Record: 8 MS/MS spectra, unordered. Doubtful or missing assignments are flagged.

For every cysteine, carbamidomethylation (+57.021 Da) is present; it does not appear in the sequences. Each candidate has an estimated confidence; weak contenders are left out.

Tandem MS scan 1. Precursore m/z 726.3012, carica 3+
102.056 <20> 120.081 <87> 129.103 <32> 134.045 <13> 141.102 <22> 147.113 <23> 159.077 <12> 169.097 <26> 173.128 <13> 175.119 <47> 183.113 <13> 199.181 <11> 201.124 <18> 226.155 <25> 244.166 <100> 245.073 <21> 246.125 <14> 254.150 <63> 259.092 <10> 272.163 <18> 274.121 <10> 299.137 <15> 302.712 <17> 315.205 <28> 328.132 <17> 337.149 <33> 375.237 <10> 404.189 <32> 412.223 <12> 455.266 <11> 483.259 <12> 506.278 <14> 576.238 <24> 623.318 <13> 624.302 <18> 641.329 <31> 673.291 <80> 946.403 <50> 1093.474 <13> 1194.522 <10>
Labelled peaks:
120.081	imm F
673.291	y6+
254.150	int. ISA-H2O
946.403	y9-H3PO4+
175.119	y1+
337.149	y6++
404.189	y3+
641.329	b7+
169.097	b2+
576.238	y5+
141.102	a2+
201.124	int. IS
624.302	b7-NH3+
272.163	int. ISA
299.137	int. PSN
623.318	b7-H2O+
183.113	int. IS-H2O
1093.474	y10-H3PO4+
173.128	int. IS-CO
159.077	int. SA
483.259	b5+
412.223	int. PSNI
1194.522	y11-H3PO4+
Likeliest peptide: APSNISAPM[Oxidation]TFGS[Phospho]FPGDNDR
Chance of being right: 90%
Close rivals: none
Backbone bonds with an ion: 7 of 19 | Precursor neutral mass: 2175.882 Da

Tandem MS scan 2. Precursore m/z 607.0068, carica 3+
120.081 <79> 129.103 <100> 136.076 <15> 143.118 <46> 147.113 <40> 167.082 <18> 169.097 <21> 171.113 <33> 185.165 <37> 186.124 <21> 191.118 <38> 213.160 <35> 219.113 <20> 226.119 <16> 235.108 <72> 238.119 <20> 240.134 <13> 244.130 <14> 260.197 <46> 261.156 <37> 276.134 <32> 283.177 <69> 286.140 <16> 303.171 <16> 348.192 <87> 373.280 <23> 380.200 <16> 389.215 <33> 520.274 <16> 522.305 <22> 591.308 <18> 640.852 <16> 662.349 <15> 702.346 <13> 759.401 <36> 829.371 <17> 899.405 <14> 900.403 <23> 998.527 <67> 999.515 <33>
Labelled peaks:
129.103	y1-H2O+
283.177	int. PGK
998.527	y12+
143.118	a2+
147.113	y1+
759.401	y9+
171.113	b2+
522.305	int. PGKPAA
591.308	y7+
380.200	y9++
640.852	y15++
520.274	y6+
226.119	int. APG
662.349	y8+
240.134	int. PAA
Likeliest peptide: GILPSAPGKPAAPAAGSASAK
Chance of being right: 90%
Close rivals: none
Backbone bonds with an ion: 8 of 20 | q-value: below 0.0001 | Precursor neutral mass: 1817.999 Da

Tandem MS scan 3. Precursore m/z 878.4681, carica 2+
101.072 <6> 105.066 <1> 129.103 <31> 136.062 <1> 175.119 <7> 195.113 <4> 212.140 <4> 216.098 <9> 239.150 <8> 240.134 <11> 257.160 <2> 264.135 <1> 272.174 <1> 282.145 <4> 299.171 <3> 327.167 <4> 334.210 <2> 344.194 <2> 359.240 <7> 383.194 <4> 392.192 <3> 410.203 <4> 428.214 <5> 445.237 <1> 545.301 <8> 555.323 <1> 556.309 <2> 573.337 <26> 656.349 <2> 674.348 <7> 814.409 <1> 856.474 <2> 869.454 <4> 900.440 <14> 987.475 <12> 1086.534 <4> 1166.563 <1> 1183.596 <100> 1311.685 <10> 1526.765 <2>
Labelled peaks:
1183.596	y11+
573.337	b5+
900.440	y8+
987.475	y9+
1311.685	y12+
216.098	int. SQ
545.301	y5+
359.240	y3+
674.348	y6+
175.119	y1+
101.072	imm Q
428.214	b4-NH3+
1086.534	y10+
212.140	b2-H2O+
869.454	precursor-H2O++
299.171	b3-H2O+
344.194	int. SQK
856.474	b8+
656.349	y12++
257.160	int. QK
556.309	b5-NH3+
1526.765	y14+
814.409	y15++
1166.563	y11-NH3+
445.237	b4+
555.323	b5-H2O+
Likeliest peptide: KTSQKPVSPEEGEALR
Chance of being right: 99%
Close rivals: none
Backbone bonds with an ion: 11 of 15 | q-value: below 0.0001 | Precursor neutral mass: 1754.922 Da

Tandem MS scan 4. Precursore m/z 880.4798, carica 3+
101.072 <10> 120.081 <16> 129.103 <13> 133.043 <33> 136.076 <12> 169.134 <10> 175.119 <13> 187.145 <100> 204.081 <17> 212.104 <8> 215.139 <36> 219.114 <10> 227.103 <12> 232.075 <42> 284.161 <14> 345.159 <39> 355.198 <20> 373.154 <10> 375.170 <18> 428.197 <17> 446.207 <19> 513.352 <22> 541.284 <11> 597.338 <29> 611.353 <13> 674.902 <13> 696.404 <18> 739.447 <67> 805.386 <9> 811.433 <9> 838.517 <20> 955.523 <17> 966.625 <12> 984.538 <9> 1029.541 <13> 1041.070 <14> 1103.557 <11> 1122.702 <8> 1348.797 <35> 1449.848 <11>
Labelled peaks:
187.145	a2+
739.447	y6+
232.075	int. CA
345.159	int. ICA
215.139	b2+
1348.797	y12+
133.043	imm C(cam)
513.352	y4+
838.517	y7+
446.207	b4+
375.170	b3+
428.197	b4-H2O+
204.081	int. CA-CO
120.081	imm F
1041.070	y18++
674.902	y12++
129.103	y1-H2O+
227.103	int. PE
1103.557	b20-H2O++
1449.848	y13+
541.284	b5-H2O+
101.072	imm Q
984.538	y17++
1122.702	y10+
Likeliest peptide: TICAILENFQTPEGVKVPEPLRK
Chance of being right: 99%
Close rivals: none
Backbone bonds with an ion: 11 of 22 | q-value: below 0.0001 | Precursor neutral mass: 2638.418 Da

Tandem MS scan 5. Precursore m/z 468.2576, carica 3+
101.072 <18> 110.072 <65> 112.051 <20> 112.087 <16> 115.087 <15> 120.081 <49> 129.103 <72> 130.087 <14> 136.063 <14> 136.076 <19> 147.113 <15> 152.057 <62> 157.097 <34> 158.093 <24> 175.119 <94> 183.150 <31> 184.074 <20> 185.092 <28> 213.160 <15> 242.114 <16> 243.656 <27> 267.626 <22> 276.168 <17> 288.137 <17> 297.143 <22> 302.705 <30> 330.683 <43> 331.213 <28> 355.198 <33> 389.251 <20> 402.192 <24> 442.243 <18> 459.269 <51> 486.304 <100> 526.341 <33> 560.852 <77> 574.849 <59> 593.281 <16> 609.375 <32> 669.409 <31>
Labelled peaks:
175.119	y1+
560.852	y10-H3PO4++
459.269	y4+
157.097	a2+
526.341	y9++
609.375	y11-H3PO4++
669.409	y6+
185.092	b2+
331.213	y3+
158.093	y1-NH3+
101.072	imm Q
442.243	y4-NH3+
112.087	imm R-NH3
Likeliest peptide: SPS[Phospho]LRLPLQGVR
Chance of being right: 98%
Close rivals: none
Backbone bonds with an ion: 6 of 11 | Precursor neutral mass: 1401.751 Da

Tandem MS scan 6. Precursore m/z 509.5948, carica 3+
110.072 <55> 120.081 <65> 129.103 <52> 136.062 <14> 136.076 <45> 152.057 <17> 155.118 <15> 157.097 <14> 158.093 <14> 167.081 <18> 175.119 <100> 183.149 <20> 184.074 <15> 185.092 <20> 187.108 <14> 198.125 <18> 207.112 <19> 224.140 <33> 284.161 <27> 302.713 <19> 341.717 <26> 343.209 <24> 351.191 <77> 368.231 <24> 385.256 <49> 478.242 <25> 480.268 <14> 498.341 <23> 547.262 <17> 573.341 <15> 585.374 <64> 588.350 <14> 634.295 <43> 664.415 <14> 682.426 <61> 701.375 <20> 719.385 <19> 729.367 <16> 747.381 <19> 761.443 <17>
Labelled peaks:
175.119	y1+
120.081	imm F
585.374	y5+
682.426	y6+
385.256	y3+
634.295	b6-H3PO4+
341.717	y6++
478.242	b4+
368.231	y3-NH3+
498.341	y4+
185.092	int. PS
747.381	b7-H3PO4+
167.081	int. PS-H2O
547.262	b5-H3PO4+
664.415	y6-H2O+
158.093	y1-NH3+
157.097	int. PS-CO
Likeliest peptide: RFSSS[Phospho]SLPSLPLR
Chance of being right: 50%
Close rivals: RFSSSS[Phospho]LPSLPLR (40%)
Too few site-determining ions to place the modification firmly.
Precursor neutral mass: 1525.763 Da

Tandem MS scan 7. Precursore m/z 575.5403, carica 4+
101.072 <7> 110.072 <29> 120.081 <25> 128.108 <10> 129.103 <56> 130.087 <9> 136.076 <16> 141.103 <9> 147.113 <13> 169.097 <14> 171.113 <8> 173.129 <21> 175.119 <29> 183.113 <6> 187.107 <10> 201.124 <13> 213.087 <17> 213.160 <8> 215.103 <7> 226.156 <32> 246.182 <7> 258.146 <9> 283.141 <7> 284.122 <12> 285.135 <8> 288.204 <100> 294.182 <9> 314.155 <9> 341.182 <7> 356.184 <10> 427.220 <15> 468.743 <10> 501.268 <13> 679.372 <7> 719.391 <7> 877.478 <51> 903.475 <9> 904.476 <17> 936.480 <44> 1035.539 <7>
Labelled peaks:
288.204	y2+
877.478	y7+
175.119	y1+
110.072	imm H
120.081	imm F
136.076	imm Y
284.122	int. APD
187.107	a2+
215.103	b2+
679.372	y5+
101.072	imm Q
Likeliest peptide: VDQEFHSAPDAPKPTIYDIR
Chance of being right: 90%
Close rivals: none
Backbone bonds with an ion: 5 of 19 | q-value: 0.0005 | Precursor neutral mass: 2298.132 Da

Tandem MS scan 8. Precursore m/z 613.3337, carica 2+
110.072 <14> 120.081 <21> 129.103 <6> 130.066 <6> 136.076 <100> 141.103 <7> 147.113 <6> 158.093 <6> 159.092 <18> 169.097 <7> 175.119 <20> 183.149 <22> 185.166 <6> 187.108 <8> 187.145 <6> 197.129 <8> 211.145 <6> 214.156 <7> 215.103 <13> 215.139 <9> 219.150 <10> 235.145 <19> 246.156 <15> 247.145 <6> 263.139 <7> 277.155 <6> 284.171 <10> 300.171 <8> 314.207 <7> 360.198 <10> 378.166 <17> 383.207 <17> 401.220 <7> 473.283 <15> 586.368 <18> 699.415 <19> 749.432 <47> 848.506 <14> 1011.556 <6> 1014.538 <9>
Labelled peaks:
136.076	imm Y
749.432	y6+
175.119	y1+
235.145	int. YV-CO
586.368	y5+
378.166	b3+
473.283	y4+
848.506	y7+
215.103	b2+
360.198	y3+
187.108	a2+
263.139	int. YV
277.155	int. YL
158.093	y1-NH3+
1011.556	y8+
Likeliest peptide: VDYVYLLANR
Chance of being right: 99%
Close rivals: none
Backbone bonds with an ion: 7 of 9 | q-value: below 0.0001 | Precursor neutral mass: 1224.653 Da

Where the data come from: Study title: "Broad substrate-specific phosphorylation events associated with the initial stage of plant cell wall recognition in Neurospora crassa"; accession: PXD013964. The sample under study is from Neurospora crassa. Digest: trypsin. Instrument = Q Exactive.